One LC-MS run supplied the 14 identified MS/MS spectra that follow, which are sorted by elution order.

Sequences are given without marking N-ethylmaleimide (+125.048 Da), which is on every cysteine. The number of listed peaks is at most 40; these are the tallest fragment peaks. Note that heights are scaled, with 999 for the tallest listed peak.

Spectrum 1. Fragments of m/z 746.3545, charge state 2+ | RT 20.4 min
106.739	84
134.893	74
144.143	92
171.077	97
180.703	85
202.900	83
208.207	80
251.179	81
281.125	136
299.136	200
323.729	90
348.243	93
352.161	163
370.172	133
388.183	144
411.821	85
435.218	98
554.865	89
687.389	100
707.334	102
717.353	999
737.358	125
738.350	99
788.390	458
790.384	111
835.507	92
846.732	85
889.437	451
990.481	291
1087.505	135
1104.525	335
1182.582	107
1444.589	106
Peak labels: y5 (435.218); y8 +PNA (717.353); y9 +A (788.390); y10 +T (889.437); y11 +T (990.481); y12 +N (1104.525); b5 (388.183); y12-17 (1087.505); b4-18 (299.136); b5-18 (370.172)
Suggested sequence: GASTANTTAPNASGGSK
Estimated probability: 0.90

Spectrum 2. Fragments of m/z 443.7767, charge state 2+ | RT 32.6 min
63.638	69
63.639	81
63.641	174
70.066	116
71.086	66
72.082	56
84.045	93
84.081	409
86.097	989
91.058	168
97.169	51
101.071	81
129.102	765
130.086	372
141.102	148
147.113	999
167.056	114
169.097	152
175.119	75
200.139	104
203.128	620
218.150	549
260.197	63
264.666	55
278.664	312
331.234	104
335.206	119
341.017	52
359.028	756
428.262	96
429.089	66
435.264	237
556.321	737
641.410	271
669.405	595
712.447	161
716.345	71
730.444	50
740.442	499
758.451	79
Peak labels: y1 +K (147.113); y2 +A (218.150); y3 +L (331.234); y7 (730.444); b4 (428.262); b5 +Q (556.321); b5^2 (278.664); b6 +L (669.405); b6^2 (335.206); b7 +A (740.442); y1-18 (129.102); y1-17 (130.086); y2-18 (200.139); a6 (641.410); a7 (712.447); precursor-17^2 (435.264); imm Q-17 (84.045); imm K-17 (84.081); imm L/I (86.097); imm Q (101.071)
Suggested sequence: RISAQLAK
Estimated probability: 0.98

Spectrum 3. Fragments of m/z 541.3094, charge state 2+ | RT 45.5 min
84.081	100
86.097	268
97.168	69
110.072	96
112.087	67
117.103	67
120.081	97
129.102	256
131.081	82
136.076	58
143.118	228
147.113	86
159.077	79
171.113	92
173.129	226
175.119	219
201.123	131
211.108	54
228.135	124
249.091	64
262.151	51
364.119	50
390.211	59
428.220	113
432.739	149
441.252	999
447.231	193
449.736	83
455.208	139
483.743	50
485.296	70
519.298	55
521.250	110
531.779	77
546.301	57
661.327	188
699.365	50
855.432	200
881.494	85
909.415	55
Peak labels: y1 +R (175.119); y4 +GPR (485.296); y8 (881.494); y8^2 (441.252); b2 +TV (201.123); y8-17^2 (432.739); a2 (173.129); int(LG-28) (143.118); int(LG) (171.113); imm L/I (86.097); imm R-17 (112.087)
Suggested sequence: TVPLGEGPRR
Estimated probability: 0.85

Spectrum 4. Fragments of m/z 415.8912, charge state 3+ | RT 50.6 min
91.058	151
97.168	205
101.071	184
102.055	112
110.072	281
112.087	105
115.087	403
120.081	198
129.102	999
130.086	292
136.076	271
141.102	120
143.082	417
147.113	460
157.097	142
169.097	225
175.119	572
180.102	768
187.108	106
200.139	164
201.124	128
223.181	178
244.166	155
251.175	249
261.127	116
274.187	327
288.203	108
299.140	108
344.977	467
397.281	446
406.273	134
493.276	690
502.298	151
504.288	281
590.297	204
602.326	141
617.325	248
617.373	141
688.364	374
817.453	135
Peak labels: y1 +R (175.119); y5 (504.288); y6 +I (617.373); y8 +AE (817.453); y10^2 +PA (493.276); b2 +IM[+15.9949] (261.127); imm E (102.055); imm R-17 (112.087)
Suggested sequence: IM[+15.9949]PAAEIGGSKR
Estimated probability: 0.90

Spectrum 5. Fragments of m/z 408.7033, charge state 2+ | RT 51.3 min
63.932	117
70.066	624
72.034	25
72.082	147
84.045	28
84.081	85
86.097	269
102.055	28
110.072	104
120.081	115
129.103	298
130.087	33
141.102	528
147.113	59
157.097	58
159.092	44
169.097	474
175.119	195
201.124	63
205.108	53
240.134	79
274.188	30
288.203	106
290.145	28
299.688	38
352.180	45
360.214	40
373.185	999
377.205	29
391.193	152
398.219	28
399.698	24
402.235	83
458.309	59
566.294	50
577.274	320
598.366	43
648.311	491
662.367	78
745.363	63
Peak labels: y1 +R (175.119); y2 +D (290.145); y3 +T (391.193); y4 +W (577.274); y5 +A (648.311); y6 +P (745.363); y6^2 (373.185); b2 +AP (169.097); b3 +A (240.134); a2 (141.102); precursor-18^2 (399.698); imm P (70.066); imm W (159.092)
Suggested sequence: APAWTDR
Estimated probability: 0.99

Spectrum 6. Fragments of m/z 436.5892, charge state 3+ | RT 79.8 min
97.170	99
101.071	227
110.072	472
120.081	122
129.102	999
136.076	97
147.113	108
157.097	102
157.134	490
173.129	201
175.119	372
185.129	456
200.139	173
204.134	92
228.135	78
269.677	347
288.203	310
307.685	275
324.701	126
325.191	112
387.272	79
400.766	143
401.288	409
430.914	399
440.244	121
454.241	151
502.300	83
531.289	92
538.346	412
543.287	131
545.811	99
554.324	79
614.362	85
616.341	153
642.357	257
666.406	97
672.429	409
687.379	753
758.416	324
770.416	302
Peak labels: y1 +R (175.119); y2 +I (288.203); y3 +L (401.288); y4 +H (538.346); y4^2 (269.677); y5 +Q (666.406); y9^2 (554.324); b5 (543.287); b6 +V (642.357); b7 +Q (770.416); b8^2 +H (454.241); y5-17^2 (325.191); y9-17^2 (545.811); a2 (173.129); a6 (614.362); precursor-17^3 (430.914); int(GV-28) (129.102); int(GV) (157.097); int(VQ-28) (200.139); int(VQ) (228.135); imm Q (101.071); imm H (110.072)
Suggested sequence: SIREGVQHLIR
Estimated probability: 0.99

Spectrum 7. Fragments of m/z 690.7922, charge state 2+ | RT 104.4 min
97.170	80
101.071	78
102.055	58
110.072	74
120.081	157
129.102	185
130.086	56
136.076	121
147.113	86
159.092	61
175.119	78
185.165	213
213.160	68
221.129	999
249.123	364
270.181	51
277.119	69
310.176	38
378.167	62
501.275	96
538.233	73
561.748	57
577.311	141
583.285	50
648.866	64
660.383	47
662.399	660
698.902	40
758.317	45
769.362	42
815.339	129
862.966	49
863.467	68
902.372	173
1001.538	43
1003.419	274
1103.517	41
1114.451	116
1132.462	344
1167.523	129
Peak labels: y1 +K (147.113); y2 +Y (310.176); y3 +C (538.233); y5 +GY (758.317); y6 +G (815.339); y7 +S (902.372); y8 +T (1003.419); y9 +E (1132.462); b2 +TF (249.123); b3 +E (378.167); y1-18 (129.102); y1-17 (130.086); y9-18 (1114.451); a2 (221.129); int(FE) (277.119); imm E (102.055); imm F (120.081); imm Y (136.076)
Suggested sequence: TFETSGGYCYK
Estimated probability: 0.99

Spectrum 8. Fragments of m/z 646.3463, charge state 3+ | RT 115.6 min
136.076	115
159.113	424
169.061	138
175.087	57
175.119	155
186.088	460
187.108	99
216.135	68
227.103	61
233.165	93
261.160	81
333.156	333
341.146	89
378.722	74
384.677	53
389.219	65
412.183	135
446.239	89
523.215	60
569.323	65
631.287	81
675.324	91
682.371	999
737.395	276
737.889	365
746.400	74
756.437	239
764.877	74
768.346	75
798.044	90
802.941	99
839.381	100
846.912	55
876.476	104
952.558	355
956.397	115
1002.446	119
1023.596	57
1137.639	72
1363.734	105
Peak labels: y1 +R (175.119); y6 (756.437); y6^2 (378.722); y8 +PV (952.558); y9 +A (1023.596); y10 +N (1137.639); y10^2 (569.323); y12 +PE (1363.734); y12^2 (682.371); y13^2 +Q (746.400); y14^2 +L (802.941); y15^2 +F (876.476); b2 +GQ (186.088); b3 +F (333.156); b4 +L (446.239); y13-18^2 (737.395); y13-17^2 (737.889); b2-17 (169.061); int(PE) (227.103); int(FL-28) (233.165); int(FL) (261.160); int(PEN) (341.146); int(QFL) (389.219); int(PENA) (412.183)
Suggested sequence: GQFLQPENAPVPEKLNR
Estimated probability: 0.99
Probable co-eluting peptide: SVSKEDIHSM[+15.9949]VPHLYAHICDR (4+), giving b2 (187.108); y4 (631.287); y5 (768.346); y6 (839.381); y7 (1002.446)

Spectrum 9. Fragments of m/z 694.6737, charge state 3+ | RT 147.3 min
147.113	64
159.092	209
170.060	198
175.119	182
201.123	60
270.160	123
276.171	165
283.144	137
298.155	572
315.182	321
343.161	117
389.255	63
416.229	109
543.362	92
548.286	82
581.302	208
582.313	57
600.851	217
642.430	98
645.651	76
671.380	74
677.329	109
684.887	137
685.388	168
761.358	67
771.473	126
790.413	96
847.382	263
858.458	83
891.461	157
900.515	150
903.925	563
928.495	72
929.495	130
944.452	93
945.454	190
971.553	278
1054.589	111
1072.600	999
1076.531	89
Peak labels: y1 +R (175.119); y4 +LME (548.286); y5 +E (677.329); y6 +L (790.413); y7 +T (891.461); y12^2 (761.358); y14^2 +GD (847.382); y15^2 +L (903.925); y16^3 +K (645.651); b2 +FK (276.171); b3 +L (389.255); b16-18^2 (945.454)
Suggested sequence: FKLGDEDEEKTLELMER
Estimated probability: 0.99
Probable co-eluting peptide: WKTAEEVAALIR (2+), giving b2 (315.182); b3 (416.229); y5 (543.362); y6 (642.430); y7 (771.473); y8 (900.515); y9 (971.553); y10 (1072.600)

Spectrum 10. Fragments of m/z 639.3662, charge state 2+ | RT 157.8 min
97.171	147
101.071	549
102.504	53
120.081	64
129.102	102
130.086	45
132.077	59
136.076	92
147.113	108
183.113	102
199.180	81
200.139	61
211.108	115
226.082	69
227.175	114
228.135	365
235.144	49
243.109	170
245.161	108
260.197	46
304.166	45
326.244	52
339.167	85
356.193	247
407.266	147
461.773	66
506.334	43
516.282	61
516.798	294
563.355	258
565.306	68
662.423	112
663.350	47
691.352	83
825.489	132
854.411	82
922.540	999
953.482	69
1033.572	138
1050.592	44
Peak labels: y1 +K (147.113); y2 +L (260.197); y3 +F (407.266); y4 +V (506.334); y5 +G (563.355); y6 +V (662.423); y7 +Y (825.489); y8 +P (922.540); y8^2 (461.773); y9 +Q (1050.592); b2 +LN (228.135); b3 +Q (356.193); y1-18 (129.102); y1-17 (130.086); y9-17 (1033.572); b2-17 (211.108); b3-17 (339.167); a2 (200.139); int(NQ) (243.109); int(GVF) (304.166); int(PYVGV) (516.282); int(PYVGVF) (663.350); imm Q (101.071); imm F (120.081); imm Y (136.076)
Suggested sequence: LNQPYVGVFLK
Estimated probability: 0.99

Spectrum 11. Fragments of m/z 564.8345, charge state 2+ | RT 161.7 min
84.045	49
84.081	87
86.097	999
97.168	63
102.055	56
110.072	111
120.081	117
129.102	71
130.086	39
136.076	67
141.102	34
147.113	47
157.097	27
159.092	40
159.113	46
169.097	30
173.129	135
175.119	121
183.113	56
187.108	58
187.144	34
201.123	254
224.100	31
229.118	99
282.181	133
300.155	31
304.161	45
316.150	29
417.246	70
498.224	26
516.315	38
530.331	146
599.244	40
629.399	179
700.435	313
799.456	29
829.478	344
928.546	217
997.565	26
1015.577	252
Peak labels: y1 +R (175.119); y2 +E (304.161); y3 +L (417.246); y4 +L (530.331); y5 +V (629.399); y6 +A (700.435); y7 +E (829.478); y8 +V (928.546); y9 +S (1015.577); b2 +IS (201.123); y9-18 (997.565); b2-18 (183.113); b3-18 (282.181); a2 (173.129); int(SV-28) (159.113); int(SV-18) (169.097); int(SV) (187.108); int(VE) (229.118); int(VEA) (300.155); int(SVE) (316.150); imm E-18 (84.045); imm L/I (86.097); imm E (102.055)
Suggested sequence: ISVEAVLLER
Estimated probability: 0.99

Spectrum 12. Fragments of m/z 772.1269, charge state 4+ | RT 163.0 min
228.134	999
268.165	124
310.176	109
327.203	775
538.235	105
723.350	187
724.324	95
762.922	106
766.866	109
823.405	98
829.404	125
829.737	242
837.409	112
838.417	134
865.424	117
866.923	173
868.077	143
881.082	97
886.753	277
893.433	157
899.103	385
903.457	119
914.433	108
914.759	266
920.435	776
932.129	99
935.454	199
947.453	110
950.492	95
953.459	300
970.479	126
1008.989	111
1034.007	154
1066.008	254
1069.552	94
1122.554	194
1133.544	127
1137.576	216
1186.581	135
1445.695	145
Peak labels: y4 (538.235); y7 +YLR (970.479); y8 +Y (1133.544); y11 +PSQ (1445.695); y11^2 (723.350); y12^2 +S (766.866); y13^2 +L (823.405); y14^2 +S (866.923); y15^2 +H (935.454); y16^2 +F (1008.989); y17^2 +N (1066.008); y18^2 +I (1122.554); y20^2 +GA (1186.581); y21^3 +N (829.404); y23^3 +GD (886.753); y24^3 +T (920.435); y25^3 +V (953.459); b2 +NL (228.134); b3 +V (327.203); y8-64 (1069.552); y15-64^2 (903.457); y17-64^2 (1034.007); b3-17 (310.176); y21^3 isotope (829.737)
Suggested sequence: NLVTGDNGAINFHSLSPSQYYLRPM[+15.9949]M[+15.9949]K
Estimated probability: 0.99

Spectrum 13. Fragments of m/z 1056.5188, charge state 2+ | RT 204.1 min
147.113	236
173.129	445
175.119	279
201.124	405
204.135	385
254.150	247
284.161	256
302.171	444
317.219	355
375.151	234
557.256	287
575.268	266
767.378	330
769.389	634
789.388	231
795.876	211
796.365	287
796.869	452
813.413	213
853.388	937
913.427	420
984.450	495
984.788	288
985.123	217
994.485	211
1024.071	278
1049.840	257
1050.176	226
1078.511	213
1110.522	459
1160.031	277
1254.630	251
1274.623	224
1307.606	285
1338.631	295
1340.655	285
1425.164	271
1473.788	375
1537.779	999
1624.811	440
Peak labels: y1 +K (147.113); y6 (767.378); y10 (1254.630); y13 +PSV (1537.779); y13^2 (769.389); y14 +S (1624.811); b4 (375.151); b6 +LS (575.268); y13-64 (1473.788); b6-18 (557.256); int(PSV) (284.161)
Suggested sequence: SATDLSPSVM[+15.9949]QLVEFNMVK
Estimated probability: 0.90

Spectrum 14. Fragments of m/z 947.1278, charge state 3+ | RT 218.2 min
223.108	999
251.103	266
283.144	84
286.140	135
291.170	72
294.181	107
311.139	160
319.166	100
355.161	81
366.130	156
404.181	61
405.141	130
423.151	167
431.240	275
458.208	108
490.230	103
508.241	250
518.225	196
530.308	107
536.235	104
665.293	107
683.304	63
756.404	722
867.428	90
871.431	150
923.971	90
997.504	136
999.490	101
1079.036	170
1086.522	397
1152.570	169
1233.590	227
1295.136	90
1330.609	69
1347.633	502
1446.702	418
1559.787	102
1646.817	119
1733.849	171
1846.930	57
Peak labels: y2 +FK (294.181); y3 +H (431.240); y4 +V (530.308); y6 +PE (756.404); y7 +D (871.431); y8 +Q (999.490); y9 +S (1086.522); y10 +F (1233.590); y11 +N (1347.633); y12 +V (1446.702); y13 +I (1559.787); y14 +S (1646.817); y15 +S (1733.849); y15^2 (867.428); y16 +L (1846.930); y16^2 (923.971); y17^2 +F (997.504); y18^2 +Y (1079.036); y19^2 +F (1152.570); y22^2 +DGL (1295.136); b2 +SY (251.103); b3 +D (366.130); b4 +G (423.151); b5 +L (536.235); b6 +F (683.304); y11-17 (1330.609); b4-18 (405.141); b5-18 (518.225); b6-18 (665.293); a2 (223.108); a5 (508.241); int(FY-28) (283.144); int(DGL) (286.140); int(FY) (311.139); int(FYF) (458.208)
Suggested sequence: SYDGLFYFLSSIVNFSQDPEVHFK
Estimated probability: 0.99

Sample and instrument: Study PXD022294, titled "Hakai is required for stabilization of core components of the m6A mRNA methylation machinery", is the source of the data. The sample material stems from Drosophila melanogaster. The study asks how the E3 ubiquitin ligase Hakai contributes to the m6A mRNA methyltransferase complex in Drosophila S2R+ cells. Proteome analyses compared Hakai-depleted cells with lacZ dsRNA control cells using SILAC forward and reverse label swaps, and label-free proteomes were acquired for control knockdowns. Conditions of this sample: strain: S2R+; material: cells; genotype: control knockdown (lacZ dsRNA). Digestion was done with trypsin. Mass spectrometer: Q Exactive Plus. Fragmentation method: HCD.